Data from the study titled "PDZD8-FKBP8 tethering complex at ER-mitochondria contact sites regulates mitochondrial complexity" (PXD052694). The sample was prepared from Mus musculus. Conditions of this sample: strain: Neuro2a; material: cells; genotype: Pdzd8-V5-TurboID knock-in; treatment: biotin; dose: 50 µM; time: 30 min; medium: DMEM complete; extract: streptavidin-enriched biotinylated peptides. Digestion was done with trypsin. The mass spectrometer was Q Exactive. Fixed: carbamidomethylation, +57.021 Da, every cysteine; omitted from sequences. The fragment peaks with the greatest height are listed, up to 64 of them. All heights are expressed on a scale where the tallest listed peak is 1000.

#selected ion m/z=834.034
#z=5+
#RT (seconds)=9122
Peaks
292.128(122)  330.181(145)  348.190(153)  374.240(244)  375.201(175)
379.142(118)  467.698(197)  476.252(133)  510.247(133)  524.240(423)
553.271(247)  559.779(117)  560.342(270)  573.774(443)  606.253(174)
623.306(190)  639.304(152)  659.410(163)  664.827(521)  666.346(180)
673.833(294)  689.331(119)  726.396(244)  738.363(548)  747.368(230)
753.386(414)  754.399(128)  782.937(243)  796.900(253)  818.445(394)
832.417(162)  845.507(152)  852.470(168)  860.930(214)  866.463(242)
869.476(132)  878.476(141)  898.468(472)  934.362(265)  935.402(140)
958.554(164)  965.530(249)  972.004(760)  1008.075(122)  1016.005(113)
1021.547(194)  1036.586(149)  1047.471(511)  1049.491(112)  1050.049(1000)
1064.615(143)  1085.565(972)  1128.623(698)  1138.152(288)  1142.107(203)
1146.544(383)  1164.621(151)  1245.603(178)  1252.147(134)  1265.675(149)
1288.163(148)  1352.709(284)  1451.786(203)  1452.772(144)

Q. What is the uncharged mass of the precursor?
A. 4165.134 Da, found by subtracting 1.00728 from the m/z and multiplying the difference by 5.

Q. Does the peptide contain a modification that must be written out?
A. The answer is no.

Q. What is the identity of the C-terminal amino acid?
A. Lysine (K).

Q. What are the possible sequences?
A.
  SECTKAEQLVVTFVAGYIAGVFCAIVSHPADSVVSVLNK: 99%

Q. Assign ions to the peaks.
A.
292.128  internal AGY
330.181  internal VTF-H2O
348.190  internal VTF
374.240  y3
375.201  internal FVAG
379.142  internal FCA
467.698  b8^2+
524.240  b9^2+
560.342  y5
573.774  b10^2+
606.253  b5
623.306  b11^2+
659.410  y6
664.827  b12-H2O^2+
673.833  b12^2+
726.396  y14^2+
738.363  b13-H2O^2+
747.368  b13^2+
782.937  y15^2+
796.900  b14^2+
818.445  y16^2+
832.417  b15^2+
845.507  y8
860.930  b16^2+
898.468  y17^2+
972.004  y18^2+
1021.547  y19^2+
1047.471  b9
1050.049  y20^2+
1085.565  y21^2+
1128.623  y11
1142.107  y22^2+
1146.544  b10
1245.603  b11
1252.147  y24^2+
1265.675  y12
1352.709  y13
1451.786  y14

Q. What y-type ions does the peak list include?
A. y3, y5, y6, y8, y11, y12, y13, y14, y15, y16, y17, y18, y19, y20, y21, y22 and y24.

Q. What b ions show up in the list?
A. b5, b8, b9, b10, b11, b12, b13, b14, b15 and b16.

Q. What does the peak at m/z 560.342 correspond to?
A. The identity of the m/z 560.342 peak is y5: the last 5 residues (SVLNK), charge 1+.

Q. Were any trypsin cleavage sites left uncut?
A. Yes: after K5 (1 in all).